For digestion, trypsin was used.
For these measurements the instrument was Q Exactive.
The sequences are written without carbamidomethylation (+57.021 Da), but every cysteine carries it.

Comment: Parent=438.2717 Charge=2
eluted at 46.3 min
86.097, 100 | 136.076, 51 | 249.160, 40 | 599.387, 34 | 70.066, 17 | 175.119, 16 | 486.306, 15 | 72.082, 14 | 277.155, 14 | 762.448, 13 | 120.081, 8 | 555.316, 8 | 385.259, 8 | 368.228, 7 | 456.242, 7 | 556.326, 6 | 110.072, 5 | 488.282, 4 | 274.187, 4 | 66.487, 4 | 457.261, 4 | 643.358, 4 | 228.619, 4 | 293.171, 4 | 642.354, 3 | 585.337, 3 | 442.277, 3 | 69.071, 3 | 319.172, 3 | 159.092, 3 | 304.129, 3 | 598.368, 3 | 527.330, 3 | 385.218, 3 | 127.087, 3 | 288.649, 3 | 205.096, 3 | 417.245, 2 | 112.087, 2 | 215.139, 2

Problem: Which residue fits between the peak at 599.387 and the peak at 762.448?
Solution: It works out to 163.061, which fits tyrosine (Y) (residue mass 163.063).

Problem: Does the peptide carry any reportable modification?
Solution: No, nothing to report.

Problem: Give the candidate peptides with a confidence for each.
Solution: IYITPIR (99%)

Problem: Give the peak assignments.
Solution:
Imm-P 70.07
Imm-L/I 86.10
Imm-R-NH3 112.09
Imm-Y 136.08
y1 175.12
internal-IT 215.14
a2 249.16
b2 277.16
y3-NH3 368.23
y3 385.26
y4 486.31
y5 599.39
y6 762.45
Likely interfering peptide: RIDAVLGPAIER, charge 3, m/z 437.26; its peaks: b3 385.22, y3 417.25, y4 488.28, y5 585.34, y6 642.35